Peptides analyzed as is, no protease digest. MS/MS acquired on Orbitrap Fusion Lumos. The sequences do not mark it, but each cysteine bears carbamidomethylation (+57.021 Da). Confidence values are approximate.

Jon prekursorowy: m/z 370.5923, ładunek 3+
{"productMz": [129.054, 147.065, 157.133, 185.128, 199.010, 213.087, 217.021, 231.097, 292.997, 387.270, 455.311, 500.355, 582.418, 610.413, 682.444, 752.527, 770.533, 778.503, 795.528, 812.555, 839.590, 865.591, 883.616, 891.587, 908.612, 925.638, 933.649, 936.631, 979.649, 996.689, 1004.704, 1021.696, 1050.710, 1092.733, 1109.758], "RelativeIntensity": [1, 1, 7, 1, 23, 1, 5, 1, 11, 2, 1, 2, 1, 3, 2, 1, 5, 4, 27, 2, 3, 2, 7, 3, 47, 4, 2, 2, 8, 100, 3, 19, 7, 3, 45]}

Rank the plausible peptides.
#1 ALLRRLVRI 0.99

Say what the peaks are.
a2 at 157.133 | b2 at 185.128 | y3 at 387.270 | y4 at 500.355 | a5 at 582.418 | b5 at 610.413 | y6-NH3 at 795.528 | y6 at 812.555 | y7-NH3 at 908.612 | y7 at 925.638 | y8-NH3 at 1021.696 | prec at 1109.758

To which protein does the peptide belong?
Small ribosomal subunit protein uS4 (RPS9, P46781, Homo sapiens), residues 76 to 84.